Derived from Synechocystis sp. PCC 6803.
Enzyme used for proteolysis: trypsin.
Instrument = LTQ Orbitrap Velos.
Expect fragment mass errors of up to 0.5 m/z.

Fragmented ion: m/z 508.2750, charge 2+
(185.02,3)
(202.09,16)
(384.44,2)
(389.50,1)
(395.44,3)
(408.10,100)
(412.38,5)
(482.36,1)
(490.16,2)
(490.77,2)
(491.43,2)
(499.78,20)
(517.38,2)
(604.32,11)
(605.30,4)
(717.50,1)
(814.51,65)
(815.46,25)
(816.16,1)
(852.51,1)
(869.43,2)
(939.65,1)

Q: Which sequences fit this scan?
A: SNPLSQIEK
Confidence: 0.99

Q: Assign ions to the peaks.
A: 185.02 = b2-NH3, 202.09 = b2, 384.44 = a4, 395.44 = b4-NH3, 408.10 = y7^2, 412.38 = b4, 517.38 = y4, 604.32 = y5, 605.30 = y5+i, 814.51 = y7, 815.46 = y7+i, 852.51 = b8-NH3, 869.43 = b8

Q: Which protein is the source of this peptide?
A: ABC transporter (sll0759, Q55619), residues 284 to 292.

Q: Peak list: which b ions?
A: b2, b4 and b8.

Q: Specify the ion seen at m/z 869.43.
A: m/z 869.43 is b8: the first 8 residues (SNPLSQIE), charge 1+.

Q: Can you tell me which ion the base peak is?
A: m/z 408.10 is y7^2: the last 7 residues (PLSQIEK), charge 2+.